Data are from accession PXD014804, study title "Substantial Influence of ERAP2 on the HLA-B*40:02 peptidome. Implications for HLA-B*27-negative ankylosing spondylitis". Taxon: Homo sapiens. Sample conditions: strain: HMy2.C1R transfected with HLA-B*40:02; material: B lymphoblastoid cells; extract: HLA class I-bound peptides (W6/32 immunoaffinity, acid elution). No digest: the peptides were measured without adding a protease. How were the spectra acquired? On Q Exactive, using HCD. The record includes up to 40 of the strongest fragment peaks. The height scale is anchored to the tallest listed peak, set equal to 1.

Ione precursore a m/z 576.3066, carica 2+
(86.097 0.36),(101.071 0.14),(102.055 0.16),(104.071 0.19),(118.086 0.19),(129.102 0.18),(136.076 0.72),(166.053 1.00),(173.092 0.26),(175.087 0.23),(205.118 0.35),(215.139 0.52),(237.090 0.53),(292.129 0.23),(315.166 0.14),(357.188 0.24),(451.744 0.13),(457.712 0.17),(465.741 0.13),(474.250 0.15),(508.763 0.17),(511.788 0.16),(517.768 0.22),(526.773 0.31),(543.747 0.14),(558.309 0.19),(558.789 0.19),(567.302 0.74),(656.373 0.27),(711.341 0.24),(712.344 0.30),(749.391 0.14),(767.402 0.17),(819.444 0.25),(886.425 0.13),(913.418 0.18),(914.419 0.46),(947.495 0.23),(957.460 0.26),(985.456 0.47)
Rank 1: EERKIYQSV
Posterior probability: 99%
Calculated mass: 1150.5982 Da
Bonds covered: 5 of 8
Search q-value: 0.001
From protein: Helicase-like transcription factor (HLTF, Q14527)
Neutral mass: 1150.599 Da
Identified fragments: 86.097 [imm. L/I] | 101.071 [imm. Q] | 102.055 [a1+] | 118.086 [y1+] | 136.076 [imm. Y] | 205.118 [y2+] | 315.166 [y3-H2O+] | 465.741 [b7-NH3++] | 474.250 [b7++] | 508.763 [b8-H2O++] | 511.788 [y8++] | 517.768 [b8++] | 567.302 [precursor-H2O++] | 656.373 [b5+] | 819.444 [b6+] | 947.495 [b7+]